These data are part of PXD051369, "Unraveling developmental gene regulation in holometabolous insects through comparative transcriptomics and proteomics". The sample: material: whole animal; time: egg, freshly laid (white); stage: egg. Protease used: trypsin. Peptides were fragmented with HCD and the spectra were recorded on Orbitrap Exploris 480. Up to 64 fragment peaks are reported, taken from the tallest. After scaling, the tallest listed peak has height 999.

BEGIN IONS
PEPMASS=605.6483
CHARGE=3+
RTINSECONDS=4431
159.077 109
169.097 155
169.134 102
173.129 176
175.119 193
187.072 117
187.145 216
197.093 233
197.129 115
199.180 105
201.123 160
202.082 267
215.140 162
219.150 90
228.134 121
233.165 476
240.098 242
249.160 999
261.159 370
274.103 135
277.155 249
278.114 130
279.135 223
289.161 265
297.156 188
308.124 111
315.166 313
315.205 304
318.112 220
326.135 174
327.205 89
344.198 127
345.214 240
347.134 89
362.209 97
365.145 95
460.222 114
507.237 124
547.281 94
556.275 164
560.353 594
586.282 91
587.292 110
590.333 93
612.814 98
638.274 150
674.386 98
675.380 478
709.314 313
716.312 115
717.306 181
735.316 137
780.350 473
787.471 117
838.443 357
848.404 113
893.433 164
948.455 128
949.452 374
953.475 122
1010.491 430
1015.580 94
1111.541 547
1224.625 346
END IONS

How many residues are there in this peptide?
Peptide length = 16 residues.

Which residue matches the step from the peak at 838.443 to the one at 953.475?
Gap: 115.032 | Match: aspartate (D) | Residue mass: 115.027

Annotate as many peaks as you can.
560.353 -> y5; 675.380 -> y6; 838.443 -> y7; 953.475 -> y8; 1010.491 -> y9; 1111.541 -> y10; 556.275 -> y10²⁺; 1224.625 -> y11; 612.814 -> y11²⁺; 277.155 -> b2; 460.222 -> b4-H2O; 249.160 -> a2; 274.103 -> internal TGD; 297.156 -> internal NSI-H2O; 315.166 -> internal NSI; 347.134 -> internal YNS-H2O; 365.145 -> internal YNS

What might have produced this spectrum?
LYNSILTGDYDSAVRK (prob. 0.99)